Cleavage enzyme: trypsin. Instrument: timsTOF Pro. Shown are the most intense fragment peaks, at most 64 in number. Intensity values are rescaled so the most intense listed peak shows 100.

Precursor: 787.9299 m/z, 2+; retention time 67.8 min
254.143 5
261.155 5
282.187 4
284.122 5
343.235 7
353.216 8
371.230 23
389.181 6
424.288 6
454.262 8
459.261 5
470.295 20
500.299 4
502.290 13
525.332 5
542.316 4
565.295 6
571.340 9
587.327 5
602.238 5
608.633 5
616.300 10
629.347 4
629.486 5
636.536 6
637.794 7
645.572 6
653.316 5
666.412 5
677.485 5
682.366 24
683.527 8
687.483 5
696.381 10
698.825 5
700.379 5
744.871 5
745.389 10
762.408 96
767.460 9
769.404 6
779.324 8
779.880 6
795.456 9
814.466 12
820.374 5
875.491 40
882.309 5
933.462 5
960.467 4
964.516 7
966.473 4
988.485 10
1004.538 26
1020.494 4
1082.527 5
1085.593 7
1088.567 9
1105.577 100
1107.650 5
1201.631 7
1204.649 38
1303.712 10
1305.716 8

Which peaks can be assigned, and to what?
y2 = 261.155 | y4 = 502.290 | y6 = 762.408 | y7 = 875.491 | y8 = 1004.538 | y9 = 1105.577 | y10 = 1204.649 | y11 = 1303.712 | b4 = 371.230 | b5 = 470.295 | b6 = 571.340 | b7 = 700.379 | b11 = 1201.631 | y6-NH3 = 745.389 | y9-NH3 = 1088.567 | b3-H2O = 254.143 | b4-H2O = 353.216 | b7-H2O = 682.366 | b8-H2O = 795.456 | int(PYQ) = 389.181 | int(PYQLN) = 616.300

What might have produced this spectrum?
ASIVVTEIPYQLNK [high]